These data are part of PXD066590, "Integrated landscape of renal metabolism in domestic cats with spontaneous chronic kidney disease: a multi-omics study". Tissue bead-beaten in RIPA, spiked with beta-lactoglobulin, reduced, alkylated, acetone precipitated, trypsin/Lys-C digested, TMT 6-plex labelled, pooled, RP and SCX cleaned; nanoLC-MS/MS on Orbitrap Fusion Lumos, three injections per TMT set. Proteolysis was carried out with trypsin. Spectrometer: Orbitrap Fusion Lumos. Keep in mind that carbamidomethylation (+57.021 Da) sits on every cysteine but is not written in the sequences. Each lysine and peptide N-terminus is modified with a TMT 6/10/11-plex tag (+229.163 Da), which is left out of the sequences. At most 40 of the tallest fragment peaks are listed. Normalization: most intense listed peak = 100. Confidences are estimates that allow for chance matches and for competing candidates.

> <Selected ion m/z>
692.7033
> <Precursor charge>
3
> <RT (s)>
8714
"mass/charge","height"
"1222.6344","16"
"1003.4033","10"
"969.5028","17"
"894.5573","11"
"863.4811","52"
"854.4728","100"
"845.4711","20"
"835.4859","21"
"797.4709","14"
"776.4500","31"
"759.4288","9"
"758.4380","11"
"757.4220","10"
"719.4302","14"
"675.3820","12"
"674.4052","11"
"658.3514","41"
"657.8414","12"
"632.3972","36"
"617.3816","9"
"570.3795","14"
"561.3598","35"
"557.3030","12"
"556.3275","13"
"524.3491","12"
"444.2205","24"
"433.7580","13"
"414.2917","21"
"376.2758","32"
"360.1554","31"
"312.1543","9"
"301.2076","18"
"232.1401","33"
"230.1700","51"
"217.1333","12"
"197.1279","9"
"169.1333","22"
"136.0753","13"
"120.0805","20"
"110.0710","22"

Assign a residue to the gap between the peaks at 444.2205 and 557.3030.
That is a gap of 113.0825, so it matches leucine or isoleucine (L/I) (residue mass 113.0841).

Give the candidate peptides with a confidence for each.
{"AIFASGSPFDPVTLPDGR": 0.99}

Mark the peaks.
immonium F at 120.0805 | int(PV-CO) at 169.1333 | int(PV) at 197.1279 | whole tag at 230.1700 | y(2) at 232.1401 | b(1) at 301.2076 | int(DPV) at 312.1543 | int(PFD) at 360.1554 | b(2) at 414.2917 | y(4) at 444.2205 | y(5) at 557.3030 | b(3) at 561.3598 | b(4) at 632.3972 | y(6) at 658.3514 | b(5) at 719.4302 | y(7) at 757.4220 | b(6)-H2O at 758.4380 | b(6) at 776.4500 | a(7) at 835.4859 | b(7)-H2O at 845.4711 | y(8) at 854.4728 | b(7) at 863.4811 | y(9) at 969.5028 | b(10) at 1222.6344

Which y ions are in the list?
y2, y4, y5, y6, y7, y8 and y9.

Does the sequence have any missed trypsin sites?
Zero missed sites.

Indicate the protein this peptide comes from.
Malic enzyme (ME1, A0ABI7X4M8), residues 440 to 457.

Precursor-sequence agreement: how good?
The theoretical m/z is 692.7036, which gives an error of -0.5 ppm.